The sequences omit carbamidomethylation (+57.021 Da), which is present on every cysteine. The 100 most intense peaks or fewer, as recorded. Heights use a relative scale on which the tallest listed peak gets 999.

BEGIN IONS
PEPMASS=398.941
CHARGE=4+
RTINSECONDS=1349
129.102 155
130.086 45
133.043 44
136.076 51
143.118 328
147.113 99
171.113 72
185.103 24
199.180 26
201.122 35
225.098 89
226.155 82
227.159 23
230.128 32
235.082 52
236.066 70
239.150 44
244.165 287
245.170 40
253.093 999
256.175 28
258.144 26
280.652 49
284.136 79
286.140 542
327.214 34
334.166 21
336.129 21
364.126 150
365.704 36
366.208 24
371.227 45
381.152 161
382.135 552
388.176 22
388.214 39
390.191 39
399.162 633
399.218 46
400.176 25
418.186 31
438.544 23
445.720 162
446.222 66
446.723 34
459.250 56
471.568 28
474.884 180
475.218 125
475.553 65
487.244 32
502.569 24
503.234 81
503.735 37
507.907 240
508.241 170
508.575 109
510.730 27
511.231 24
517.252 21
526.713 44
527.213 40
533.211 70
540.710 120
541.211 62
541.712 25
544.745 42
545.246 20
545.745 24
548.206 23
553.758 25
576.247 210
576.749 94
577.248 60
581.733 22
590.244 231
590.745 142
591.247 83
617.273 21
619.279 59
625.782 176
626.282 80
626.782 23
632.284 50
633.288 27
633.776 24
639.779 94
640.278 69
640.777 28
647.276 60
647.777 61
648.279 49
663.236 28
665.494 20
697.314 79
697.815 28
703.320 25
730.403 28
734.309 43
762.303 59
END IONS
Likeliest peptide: AVRCTN(deam)CARCVPK (confident)
Modified residues: deamidation on N6
Chemical formula: C62H109N23O20S3
Monoisotopic mass: 1591.7381 Da
Intensity explained: 38%
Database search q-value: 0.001
Protein: 40S ribosomal protein S26 (LOC113503792, A0A7E5WLS0)
Residues: 55-67
Neutral mass: 1591.735 Da
Order not fixed by the main ion series: A8-V11
Annotated peaks: 147.113 y1; 244.165 y2; 730.403 y6; 365.704 y6++; 445.720 y7++; 503.234 y8++; 553.758 y9++; 633.776 y10++; 474.884 y11+++; 507.907 y12+++; 171.113 b2; 327.214 b3; 487.244 b4; 703.320 b6; 129.102 y1-H2O; 130.086 y1-NH3; 226.155 y2-H2O; 286.140 b5-NH3++; 143.118 a2; 459.250 a4; 388.176 CAR internal; 400.176 RCT-H2O internal; 418.186 RCT internal; 517.252 VRCT internal; 533.211 RCTN(deam) internal; 548.206 CARC internal; 133.043 C(cam) immonium; 227.159 y2-H2O iso1; 245.170 y2 iso1; 366.208 y6++ iso1; 446.222 y7++ iso1; 446.723 y7++ iso2; 475.218 y11+++ iso1; 475.553 y11+++ iso2; 503.735 y8++ iso1; 508.241 y12+++ iso1; 508.575 y12+++ iso2

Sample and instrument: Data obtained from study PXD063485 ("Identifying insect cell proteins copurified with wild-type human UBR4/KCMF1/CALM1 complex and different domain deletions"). The biological material was derived from Trichoplusia ni. Recorded for this sample: strain: High Five cells; material: purified recombinant human UBR4/KCMF1/CALM1 complex with copurified insect proteins; extract: HisTrap affinity and size-exclusion purification. Digestion enzyme: trypsin. Setup: Orbitrap Exploris 480, HCD.